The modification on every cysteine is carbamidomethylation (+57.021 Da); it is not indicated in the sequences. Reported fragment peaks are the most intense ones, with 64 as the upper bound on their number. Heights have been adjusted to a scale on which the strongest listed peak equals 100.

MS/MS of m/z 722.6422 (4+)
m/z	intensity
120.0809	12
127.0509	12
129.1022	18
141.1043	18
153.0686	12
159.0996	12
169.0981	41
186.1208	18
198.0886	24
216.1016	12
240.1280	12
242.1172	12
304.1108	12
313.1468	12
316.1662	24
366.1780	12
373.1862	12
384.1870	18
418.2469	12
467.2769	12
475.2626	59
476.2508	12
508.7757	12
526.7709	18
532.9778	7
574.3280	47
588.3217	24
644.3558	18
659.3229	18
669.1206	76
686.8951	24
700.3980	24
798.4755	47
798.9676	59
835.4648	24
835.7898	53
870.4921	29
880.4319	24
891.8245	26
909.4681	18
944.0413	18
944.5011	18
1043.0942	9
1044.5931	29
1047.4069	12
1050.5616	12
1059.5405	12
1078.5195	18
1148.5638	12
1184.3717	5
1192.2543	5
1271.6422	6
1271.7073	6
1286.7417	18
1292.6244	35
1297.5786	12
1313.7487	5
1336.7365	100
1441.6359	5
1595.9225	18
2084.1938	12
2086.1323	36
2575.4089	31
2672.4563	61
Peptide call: GSAPAFGSKPTFGSPVINKNDKIVGGVSR
Posterior probability: 90%
Alternative assignments: none
Modified residues: none | Monoisotopic mass: 2886.5352 Da | Precursor error: +1.6 ppm | Intensity explained: 55% | Backbone bonds with an ion: 13 of 28
Assigned peaks:
y26 2+: 1336.74
y26: 2672.46
y5: 475.26
y6: 574.33
y15 2+: 798.48
AP internal: 169.10
b14: 1292.62
y25: 2575.41
y17 2+: 870.49
y10: 1044.59
PAF internal: 316.17
y13 2+: 700.40
b3-H2O: 198.09
y24 3+: 835.46
y15: 1595.92
AP-CO internal: 141.10
b5: 384.19
y18 2+: 944.04
y12: 1286.74
immonium F: 120.08
b2-H2O: 127.05
b3: 216.10
b4: 313.15
b5-H2O: 366.18
PAFG internal: 373.19
y4: 418.25
y13 3+: 467.28
b12: 1148.56
y20 2+: 1043.09

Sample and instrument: Recorded for this sample: organism: Schwanniomyces etchellsii; strain: CECT 11406; material: yeast cells. Digestion: trypsin. The measurements were made on TripleTOF 6600+.